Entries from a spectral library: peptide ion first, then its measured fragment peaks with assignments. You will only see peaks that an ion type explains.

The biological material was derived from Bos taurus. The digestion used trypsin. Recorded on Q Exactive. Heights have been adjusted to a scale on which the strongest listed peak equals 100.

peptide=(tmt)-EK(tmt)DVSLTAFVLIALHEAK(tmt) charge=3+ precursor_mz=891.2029
110.071, int 52 = H immonium
120.080, int 74 = F immonium
173.128, int 11 = int. SL-CO
201.123, int 15 = int. SL
215.139, int 13 = int. LT
230.170, int 100 = cleaved tag
357.210, int 25 = y4++
376.275, int 82 = y1
416.249, int 17 = b3++
447.312, int 47 = y2
565.842, int 15 = b6++
576.356, int 39 = y3
607.362, int 10 = b7-H2O++
607.863, int 12 = b7-NH3++
616.367, int 21 = b7++
642.882, int 19 = b8-H2O++
651.886, int 79 = b8++
713.415, int 59 = y4
725.421, int 93 = b9++
774.954, int 70 = b10++
826.500, int 31 = y5
831.494, int 62 = b3
888.027, int 15 = b12++
897.532, int 34 = y6
923.555, int 21 = b13++
1010.630, int 18 = y7
Est. probability: 0.99

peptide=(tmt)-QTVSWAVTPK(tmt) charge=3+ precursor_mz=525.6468
101.071, int 3 = Q immonium
143.118, int 4 = int. AV-CO
159.091, int 45 = W immonium
171.112, int 7 = int. AV
173.128, int 5 = int. TV-CO
201.123, int 7 = int. TV
230.170, int 29 = cleaved tag
237.167, int 34 = y2++
246.123, int 2 = int. SW-CO
256.107, int 2 = int. SW-H2O
272.159, int 2 = int. AVT
274.118, int 4 = int. SW
287.691, int 3 = y3++
358.228, int 8 = b1
376.275, int 43 = y1
459.276, int 11 = b2
473.327, int 100 = y2
530.349, int 6 = a3
540.333, int 2 = b3-H2O
556.365, int 2 = y3-H2O
558.344, int 16 = b3
574.375, int 16 = y3
617.384, int 2 = a4
627.365, int 13 = b4-H2O
645.375, int 30 = b4
673.443, int 7 = y4
744.487, int 2 = y5
813.445, int 5 = b5-H2O
831.455, int 13 = b5
902.491, int 20 = b6
Est. probability: 0.99